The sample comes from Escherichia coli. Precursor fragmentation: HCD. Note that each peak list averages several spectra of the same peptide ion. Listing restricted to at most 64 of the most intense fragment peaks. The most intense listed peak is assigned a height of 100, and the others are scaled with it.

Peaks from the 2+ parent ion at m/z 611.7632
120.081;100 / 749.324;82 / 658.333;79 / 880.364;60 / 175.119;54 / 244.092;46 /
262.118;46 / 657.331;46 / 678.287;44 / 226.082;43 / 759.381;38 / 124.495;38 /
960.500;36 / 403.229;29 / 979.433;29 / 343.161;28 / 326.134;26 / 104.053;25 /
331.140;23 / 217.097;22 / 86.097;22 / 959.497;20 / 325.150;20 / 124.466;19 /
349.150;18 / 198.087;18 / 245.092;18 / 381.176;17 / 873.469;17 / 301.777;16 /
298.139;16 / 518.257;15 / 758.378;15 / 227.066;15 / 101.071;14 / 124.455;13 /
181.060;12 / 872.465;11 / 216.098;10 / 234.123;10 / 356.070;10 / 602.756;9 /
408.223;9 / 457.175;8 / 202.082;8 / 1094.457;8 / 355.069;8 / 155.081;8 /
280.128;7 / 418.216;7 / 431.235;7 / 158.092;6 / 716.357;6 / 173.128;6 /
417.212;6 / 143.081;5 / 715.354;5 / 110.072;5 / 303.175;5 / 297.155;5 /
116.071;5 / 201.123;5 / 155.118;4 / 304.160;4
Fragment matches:
ion	m/z
y1+	175.119
y2+	304.160
y3+	403.229
y4+	518.257
y5+	678.287
y6+	749.324
y7+	880.364
y8+	979.433
y9+	1094.457
b2+	244.092
b3+	343.161
y1-NH3+	158.092
b2-H2O+	226.082
b2-NH3+	227.066
b3-H2O+	325.150
b3-NH3+	326.134
b4-NH3+	457.175
a1+	101.071
a2+	216.098
precursor-H2O++	602.756
M immonium	104.053
b2+ isotope	245.092
Putative peptide: QDVMAC[+57.0215]DVER, probability 99%
Modifications: carbamidomethylation on C6 | Matched intensity: 43% | Bond coverage: 9 of 9 | Protein's organism: Escherichia coli | Residues whose order the peaks leave open: none